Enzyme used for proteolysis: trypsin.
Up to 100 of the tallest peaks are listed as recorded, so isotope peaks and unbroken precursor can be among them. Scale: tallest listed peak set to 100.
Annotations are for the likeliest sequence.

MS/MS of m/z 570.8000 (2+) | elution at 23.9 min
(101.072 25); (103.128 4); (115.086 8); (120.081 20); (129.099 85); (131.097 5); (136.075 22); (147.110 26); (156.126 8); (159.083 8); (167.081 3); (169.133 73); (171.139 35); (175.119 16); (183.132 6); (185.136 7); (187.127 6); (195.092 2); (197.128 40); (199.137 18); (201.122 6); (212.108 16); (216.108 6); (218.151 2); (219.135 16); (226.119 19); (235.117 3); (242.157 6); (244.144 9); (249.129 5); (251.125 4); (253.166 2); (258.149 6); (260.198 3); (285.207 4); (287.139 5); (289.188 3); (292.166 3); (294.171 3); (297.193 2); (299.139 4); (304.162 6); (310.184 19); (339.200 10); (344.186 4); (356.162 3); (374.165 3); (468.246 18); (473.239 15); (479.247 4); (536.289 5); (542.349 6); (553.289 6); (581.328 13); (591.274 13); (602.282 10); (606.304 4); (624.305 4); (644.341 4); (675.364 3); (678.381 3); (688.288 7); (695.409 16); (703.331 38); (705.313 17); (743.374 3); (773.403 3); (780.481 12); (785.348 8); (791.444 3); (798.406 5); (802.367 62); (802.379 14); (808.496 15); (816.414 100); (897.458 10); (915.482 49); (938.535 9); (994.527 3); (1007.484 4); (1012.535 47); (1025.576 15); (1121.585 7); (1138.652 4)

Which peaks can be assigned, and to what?
147.11 [y1], 473.24 [y3], 602.28 [y4], 703.33 [y5], 816.41 [y6], 915.48 [y7], 1012.54 [y8], 226.12 [b3], 292.17 [y2-H2O], 798.41 [y6-H2O], 994.53 [y8-H2O], 101.07 [a2], 136.08 [imm. Y]

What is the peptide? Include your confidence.
GAPVLTEYYK, probability 0.99

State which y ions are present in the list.
y1, y3, y4, y5, y6, y7 and y8.

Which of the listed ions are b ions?
b3.

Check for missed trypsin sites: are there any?
No missed sites.

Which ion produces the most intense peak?
m/z 816.414 is due to y6, that is, the last 6 residues (LTEYYK), charge 1+.